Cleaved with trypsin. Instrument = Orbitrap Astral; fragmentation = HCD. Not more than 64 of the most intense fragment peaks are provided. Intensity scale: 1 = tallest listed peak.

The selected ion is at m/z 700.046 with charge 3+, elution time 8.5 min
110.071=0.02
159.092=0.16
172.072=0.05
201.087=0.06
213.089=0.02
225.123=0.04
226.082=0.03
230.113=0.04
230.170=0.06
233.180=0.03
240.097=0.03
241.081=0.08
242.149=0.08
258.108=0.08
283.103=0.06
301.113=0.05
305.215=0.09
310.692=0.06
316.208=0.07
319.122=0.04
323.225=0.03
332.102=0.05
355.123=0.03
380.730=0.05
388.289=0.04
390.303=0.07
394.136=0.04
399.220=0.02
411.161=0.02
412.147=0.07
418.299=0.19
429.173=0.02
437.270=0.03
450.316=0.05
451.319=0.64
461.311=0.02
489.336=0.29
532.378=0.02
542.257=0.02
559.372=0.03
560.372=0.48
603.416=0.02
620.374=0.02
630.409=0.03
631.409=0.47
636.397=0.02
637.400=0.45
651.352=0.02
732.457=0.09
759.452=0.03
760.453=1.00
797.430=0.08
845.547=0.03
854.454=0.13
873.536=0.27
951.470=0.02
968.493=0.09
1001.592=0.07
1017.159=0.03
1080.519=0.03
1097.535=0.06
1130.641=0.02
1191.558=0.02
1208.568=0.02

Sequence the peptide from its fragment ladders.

With a charge of 3+, the precursor at m/z 700.046 amounts to 2097.116 Da as a neutral molecule.

y series, read from the C-terminus, starting from water plus a proton (19.018):
y1 451.319: +432.301 = K(+304.21)
y2 637.400: +186.081 = W
y3 797.430: +160.030 = C(+57.02)
y4 854.454: +57.024 = G
y5 968.493: +114.039 = N
y6 1097.535: +129.042 = E
Going from the last y ion to the whole peptide (MH+): 1000.59 = a stretch that the mass alone does not identify

Starting from a proton (1.007), the b series reads from the N-terminus:
b1 418.299: +417.292 = L/I with the terminal +304.21
b2 489.336: +71.037 = A
b3 560.372: +71.036 = A
b4 631.409: +71.037 = A
b5 760.453: +129.044 = E
b6 873.536: +113.083 = L/I
b7 1001.592: +128.056 = Q
b8 1130.641: +129.049 = E

The peptide [TMTpro]-LAAAELQENGC[Carbamidomethyl]WK[TMTpro] is the match, with a theoretical mass of 2097.117 Da. These steps cannot tell L from I.

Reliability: 99%
Annotation:
mz,ion
159.092,immonium W
172.072,internal-NG
201.087,internal-AE
230.113,internal-QE-CO
240.097,internal-QE-H2O
242.149,internal-LQ
258.108,internal-QE
283.103,internal-ENG-H2O
301.113,internal-ENG
305.215,tag ion
310.692,y2-NH3++
332.102,internal-NGC[Carbamidomethyl]
390.303,a1
399.220,y3++
418.299,b1
429.173,internal-QENG
451.319,y1
489.336,b2
532.378,a3
560.372,b3
603.416,a4
620.374,y2-NH3
631.409,b4
637.400,y2
732.457,a5
760.453,b5
797.430,y3
845.547,a6
854.454,y4
873.536,b6
951.470,y5-NH3
968.493,y5
1001.592,b7
1080.519,y6-NH3
1097.535,y6
1130.641,b8
1208.568,y7-NH3